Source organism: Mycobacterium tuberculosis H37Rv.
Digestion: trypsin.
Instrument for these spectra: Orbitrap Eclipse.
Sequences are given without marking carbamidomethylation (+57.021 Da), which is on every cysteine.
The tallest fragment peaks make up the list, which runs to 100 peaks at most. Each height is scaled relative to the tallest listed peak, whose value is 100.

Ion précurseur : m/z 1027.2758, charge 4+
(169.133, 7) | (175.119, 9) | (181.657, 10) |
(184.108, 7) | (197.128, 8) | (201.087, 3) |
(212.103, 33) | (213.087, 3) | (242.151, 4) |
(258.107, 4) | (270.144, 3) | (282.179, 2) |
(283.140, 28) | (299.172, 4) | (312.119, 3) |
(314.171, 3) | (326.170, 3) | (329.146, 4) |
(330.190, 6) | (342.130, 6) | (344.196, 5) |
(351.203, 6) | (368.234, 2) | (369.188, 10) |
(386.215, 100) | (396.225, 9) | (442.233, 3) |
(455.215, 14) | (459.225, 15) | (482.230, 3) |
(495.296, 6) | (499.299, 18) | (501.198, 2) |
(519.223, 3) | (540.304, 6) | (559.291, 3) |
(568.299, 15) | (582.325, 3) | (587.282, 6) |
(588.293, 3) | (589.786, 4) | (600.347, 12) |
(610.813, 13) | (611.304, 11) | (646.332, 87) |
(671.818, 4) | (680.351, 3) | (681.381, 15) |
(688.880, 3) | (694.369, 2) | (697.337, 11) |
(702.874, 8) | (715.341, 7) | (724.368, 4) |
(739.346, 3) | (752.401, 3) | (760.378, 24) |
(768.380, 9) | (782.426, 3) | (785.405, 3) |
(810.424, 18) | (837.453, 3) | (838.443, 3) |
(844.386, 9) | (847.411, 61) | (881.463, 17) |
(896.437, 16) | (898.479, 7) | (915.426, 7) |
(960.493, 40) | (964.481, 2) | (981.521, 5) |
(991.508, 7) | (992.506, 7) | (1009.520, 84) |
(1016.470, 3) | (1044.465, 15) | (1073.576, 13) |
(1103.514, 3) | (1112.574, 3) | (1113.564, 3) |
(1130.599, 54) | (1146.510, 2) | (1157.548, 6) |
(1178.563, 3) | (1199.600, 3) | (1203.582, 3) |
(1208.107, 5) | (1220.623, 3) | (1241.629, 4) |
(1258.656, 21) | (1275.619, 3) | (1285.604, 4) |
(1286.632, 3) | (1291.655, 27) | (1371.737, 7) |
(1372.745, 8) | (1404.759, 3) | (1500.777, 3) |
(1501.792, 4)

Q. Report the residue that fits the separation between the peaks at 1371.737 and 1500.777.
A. The gap amounts to 129.040; the matching residue is glutamate (E) at residue mass 129.043.

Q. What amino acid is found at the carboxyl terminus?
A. Arginine, R.

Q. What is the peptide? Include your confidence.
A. LPDELLEAQPNAIVSTPVFDGAQEAELQGLLSCTLPNR
Match confidence: 99%
Alternatives: none

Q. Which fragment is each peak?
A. 175.119 [y1]; 386.215 [y3]; 499.299 [y4]; 600.347 [y5]; 760.378 [y6]; 847.411 [y7]; 960.493 [y8]; 1073.576 [y9]; 1130.599 [y10]; 1258.656 [y11]; 1371.737 [y12]; 1500.777 [y13]; 1208.107 [y22(2+)]; 326.170 [b3]; 455.215 [b4]; 568.299 [b5]; 681.381 [b6]; 810.424 [b7]; 881.463 [b8]; 1009.520 [b9]; 1220.623 [b11]; 1291.655 [b12]; 369.188 [y3-NH3]; 1113.564 [y10-NH3]; 1241.629 [y11-NH3]; 1199.600 [y22-NH3(2+)]; 991.508 [b9-H2O]; 1203.582 [b11-NH3]; 540.304 [a5]; 782.426 [a7]; 981.521 [a9]; 169.133 [int PV-CO]; 184.108 [int PN-CO]; 197.128 [int PV]; 201.087 [int EA]; 212.103 [int PN]; 213.087 [int PD]; 242.151 [int LQ]; 258.107 [int QE]; 283.140 [int PNA]; 299.172 [int NAI]; 314.171 [int LEA]; 329.146 [int EAQ]; 342.130 [int PDE]; 344.196 [int PVF]; 396.225 [int PNAI]; 442.233 [int LEAQ]; 459.225 [int PVFD]; 495.296 [int PNAIV]; 582.325 [int PNAIVS]; 587.282 [int PVFDGA]; 697.337 [int PDELLE]; 992.506 [b9-H2O 13C]; 1372.745 [y12 13C]; 1501.792 [y13 13C]

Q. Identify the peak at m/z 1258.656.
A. For m/z 1258.656, the assignment is y11: the last 11 residues (QGLLSCTLPNR), charge 1+.